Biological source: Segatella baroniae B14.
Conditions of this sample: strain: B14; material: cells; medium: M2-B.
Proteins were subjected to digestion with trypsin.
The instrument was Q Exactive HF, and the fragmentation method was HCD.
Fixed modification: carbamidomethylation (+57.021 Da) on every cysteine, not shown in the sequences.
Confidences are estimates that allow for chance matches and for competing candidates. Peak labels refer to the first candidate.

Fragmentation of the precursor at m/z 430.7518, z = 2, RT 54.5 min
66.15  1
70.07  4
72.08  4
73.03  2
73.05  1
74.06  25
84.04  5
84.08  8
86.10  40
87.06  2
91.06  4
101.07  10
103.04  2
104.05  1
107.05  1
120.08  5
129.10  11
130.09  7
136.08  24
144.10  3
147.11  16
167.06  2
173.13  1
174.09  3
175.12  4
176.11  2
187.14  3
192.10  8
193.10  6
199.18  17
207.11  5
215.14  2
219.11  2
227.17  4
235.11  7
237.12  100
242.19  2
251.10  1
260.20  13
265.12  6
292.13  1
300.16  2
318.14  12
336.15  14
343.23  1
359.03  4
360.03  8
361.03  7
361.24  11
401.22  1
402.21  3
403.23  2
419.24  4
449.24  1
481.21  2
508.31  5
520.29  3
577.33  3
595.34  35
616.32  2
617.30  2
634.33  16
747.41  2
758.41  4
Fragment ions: 70.07: immonium P, 74.06: immonium T, 86.10: immonium L/I, 87.06: immonium N, 120.08: immonium F, 175.12: y1, 199.18: a2, 227.17: b2, 402.21: y3-NH3, 419.24: y3, 520.29: y4, 616.32: y5-H2O, 617.30: y5-NH3, 634.33: y5, 747.41: y6
Best hit: LLNTPFR
Match confidence: 0.99
Formula: C40H65N11O10; Theoretical neutral mass: 859.4916 Da; Precursor error: -2.9 ppm; Bonds covered: 5 of 6; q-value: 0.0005; From protein: Uncharacterized protein (PBR_1630, D8DVM3); Residues: 213-219; Protein's organism: Segatella baroniae; Observed mass: 859.489 Da; Order taken from the database: P5-F6
Probably co-isolated: TYSFTLK, charge 2, m/z 430.23; its peaks: 147.11: y1, 260.20: y2, 265.12: b2, 361.24: y3, 508.31: y4, 595.34: y5, 758.41: y6